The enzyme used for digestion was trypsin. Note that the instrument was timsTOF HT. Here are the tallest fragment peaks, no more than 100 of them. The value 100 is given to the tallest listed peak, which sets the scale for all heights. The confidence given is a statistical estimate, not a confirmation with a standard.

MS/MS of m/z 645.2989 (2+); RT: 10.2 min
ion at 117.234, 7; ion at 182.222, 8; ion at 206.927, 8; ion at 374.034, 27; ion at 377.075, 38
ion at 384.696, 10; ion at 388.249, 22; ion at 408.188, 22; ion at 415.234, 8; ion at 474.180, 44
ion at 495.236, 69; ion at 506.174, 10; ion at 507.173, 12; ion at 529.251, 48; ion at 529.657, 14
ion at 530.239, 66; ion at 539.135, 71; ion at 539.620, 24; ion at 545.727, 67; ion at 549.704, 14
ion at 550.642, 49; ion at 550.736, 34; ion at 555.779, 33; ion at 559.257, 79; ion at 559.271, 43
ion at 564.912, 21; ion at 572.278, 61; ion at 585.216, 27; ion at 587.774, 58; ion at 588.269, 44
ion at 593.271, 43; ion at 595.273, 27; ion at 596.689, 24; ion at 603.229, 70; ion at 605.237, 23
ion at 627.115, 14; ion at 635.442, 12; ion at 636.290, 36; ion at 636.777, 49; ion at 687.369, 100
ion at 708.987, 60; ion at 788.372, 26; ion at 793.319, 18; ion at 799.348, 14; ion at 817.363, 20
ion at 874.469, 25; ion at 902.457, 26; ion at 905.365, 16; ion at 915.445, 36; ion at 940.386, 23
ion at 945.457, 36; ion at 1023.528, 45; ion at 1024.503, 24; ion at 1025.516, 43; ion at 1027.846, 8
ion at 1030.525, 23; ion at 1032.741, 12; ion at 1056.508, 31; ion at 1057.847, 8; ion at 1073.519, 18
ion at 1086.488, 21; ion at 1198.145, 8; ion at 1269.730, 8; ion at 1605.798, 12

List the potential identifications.
DTQEEKPEGEK 99%

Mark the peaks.
559.271 [y5]; 687.369 [y6]; 945.457 [y8]; 1073.519 [y9]; 587.774 [y10²⁺]; 474.180 [b4]; 603.229 [b5]; 585.216 [b5-H2O]; 940.386 [b8-NH3]; 636.290 [precursor-H2O²⁺]; 636.777 [precursor-NH3²⁺]

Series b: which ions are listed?
b4 and b5.